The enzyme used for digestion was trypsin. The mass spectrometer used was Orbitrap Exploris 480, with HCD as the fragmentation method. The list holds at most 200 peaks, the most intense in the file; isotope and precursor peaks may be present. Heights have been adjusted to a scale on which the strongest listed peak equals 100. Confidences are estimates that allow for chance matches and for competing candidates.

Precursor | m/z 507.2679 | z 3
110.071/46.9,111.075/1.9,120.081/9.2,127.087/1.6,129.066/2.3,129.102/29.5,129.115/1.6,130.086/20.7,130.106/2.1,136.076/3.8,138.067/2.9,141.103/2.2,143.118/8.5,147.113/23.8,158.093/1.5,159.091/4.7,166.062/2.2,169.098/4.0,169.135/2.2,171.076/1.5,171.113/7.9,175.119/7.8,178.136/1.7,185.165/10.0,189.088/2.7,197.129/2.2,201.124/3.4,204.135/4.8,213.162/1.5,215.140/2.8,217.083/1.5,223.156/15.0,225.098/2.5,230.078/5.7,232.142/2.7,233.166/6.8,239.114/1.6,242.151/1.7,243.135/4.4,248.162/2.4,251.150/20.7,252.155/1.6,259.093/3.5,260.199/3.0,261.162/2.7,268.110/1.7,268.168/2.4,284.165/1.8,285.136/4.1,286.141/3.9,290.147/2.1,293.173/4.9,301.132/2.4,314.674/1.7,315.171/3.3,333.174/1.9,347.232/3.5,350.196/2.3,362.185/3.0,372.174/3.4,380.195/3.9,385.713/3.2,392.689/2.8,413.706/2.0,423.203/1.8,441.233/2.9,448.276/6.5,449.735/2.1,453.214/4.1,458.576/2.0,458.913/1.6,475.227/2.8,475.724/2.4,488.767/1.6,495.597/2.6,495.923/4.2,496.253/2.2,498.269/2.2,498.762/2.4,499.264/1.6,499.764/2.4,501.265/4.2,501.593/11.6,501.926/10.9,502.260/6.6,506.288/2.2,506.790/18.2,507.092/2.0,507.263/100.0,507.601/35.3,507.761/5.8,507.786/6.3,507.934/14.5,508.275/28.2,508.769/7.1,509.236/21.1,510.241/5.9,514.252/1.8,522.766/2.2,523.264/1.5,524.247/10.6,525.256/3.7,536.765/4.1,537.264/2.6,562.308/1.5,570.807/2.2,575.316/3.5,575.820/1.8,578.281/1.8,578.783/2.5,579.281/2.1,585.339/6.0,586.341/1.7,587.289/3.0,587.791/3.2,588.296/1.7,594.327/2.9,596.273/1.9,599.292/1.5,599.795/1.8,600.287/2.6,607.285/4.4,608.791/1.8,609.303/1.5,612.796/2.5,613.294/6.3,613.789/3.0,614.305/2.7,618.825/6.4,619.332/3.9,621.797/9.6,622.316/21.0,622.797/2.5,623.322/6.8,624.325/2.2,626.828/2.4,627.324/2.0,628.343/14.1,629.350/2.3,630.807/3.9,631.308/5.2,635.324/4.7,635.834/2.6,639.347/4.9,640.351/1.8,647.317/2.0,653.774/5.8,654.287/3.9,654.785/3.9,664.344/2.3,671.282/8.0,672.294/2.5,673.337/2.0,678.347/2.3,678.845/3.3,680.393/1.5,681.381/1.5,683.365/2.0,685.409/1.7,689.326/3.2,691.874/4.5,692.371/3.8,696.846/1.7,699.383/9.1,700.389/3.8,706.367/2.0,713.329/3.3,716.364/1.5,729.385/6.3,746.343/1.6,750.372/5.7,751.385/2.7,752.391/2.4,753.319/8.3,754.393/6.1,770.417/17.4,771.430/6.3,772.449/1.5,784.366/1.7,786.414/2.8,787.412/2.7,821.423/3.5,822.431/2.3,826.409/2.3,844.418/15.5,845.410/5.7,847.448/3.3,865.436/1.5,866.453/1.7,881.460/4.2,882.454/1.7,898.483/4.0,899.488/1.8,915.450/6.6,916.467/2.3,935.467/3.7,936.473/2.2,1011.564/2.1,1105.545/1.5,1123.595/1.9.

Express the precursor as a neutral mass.
1518.782 Da = 3 × (m/z − 1.00728).

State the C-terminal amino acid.
Lysine, written K.

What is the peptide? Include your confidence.
HLEELQANHTSLK
Probability correct: 99%

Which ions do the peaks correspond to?
147.113 (y1) | 260.199 (y2) | 347.232 (y3) | 448.276 (y4) | 585.339 (y5) | 293.173 (y5^2) | 699.383 (y6) | 350.196 (y6^2) | 770.417 (y7) | 385.713 (y7^2) | 898.483 (y8) | 449.735 (y8^2) | 1011.564 (y9) | 570.807 (y10^2) | 635.324 (y11^2) | 691.874 (y12^2) | 251.150 (b2) | 380.195 (b3) | 509.236 (b4) | 622.316 (b5) | 750.372 (b6) | 821.423 (b7) | 935.467 (b8) | 536.765 (b9^2) | 587.289 (b10^2) | 630.807 (b11^2) | 129.102 (y1-H2O) | 130.086 (y1-NH3) | 284.165 (y5-H2O^2) | 681.381 (y6-H2O) | 881.460 (y8-NH3) | 441.233 (y8-NH3^2) | 1123.595 (y10-NH3) | 683.365 (y12-NH3^2) | 362.185 (b3-H2O) | 578.281 (b10-H2O^2) | 578.783 (b10-NH3^2) | 621.797 (b11-H2O^2) | 678.347 (b12-H2O^2) | 678.845 (b12-NH3^2) | 223.156 (a2) | 594.327 (a5) | 501.265 (precursor-H2O^3) | 501.593 (precursor-NH3^3) | 171.076 (int(TS-H2O)) | 189.088 (int(TS)) | 201.124 (int(SL)) | 215.140 (int(LE-CO)) | 239.114 (int(HT)) | 242.151 (int(LQ)) | 243.135 (int(LE)) | 259.093 (int(EE)) | 110.071 (immonium H) | 111.075 (immonium H 13C) | 130.106 (y1-H2O 13C) | 252.155 (b2 13C) | 501.926 (precursor-NH3^3 13C) | 502.260 (precursor-NH3^3 13C2) | 510.241 (b4 13C) | 537.264 (b9^2 13C) | 579.281 (b10-NH3^2 13C) | 586.341 (y5 13C) | 587.791 (b10^2 13C) | 588.296 (b10^2 13C2) | 623.322 (b5 13C) | 624.325 (b5 13C2) | 631.308 (b11^2 13C) | 692.371 (y12^2 13C) | 700.389 (y6 13C) | 822.431 (b7 13C) | 899.488 (y8 13C) | 936.473 (b8 13C)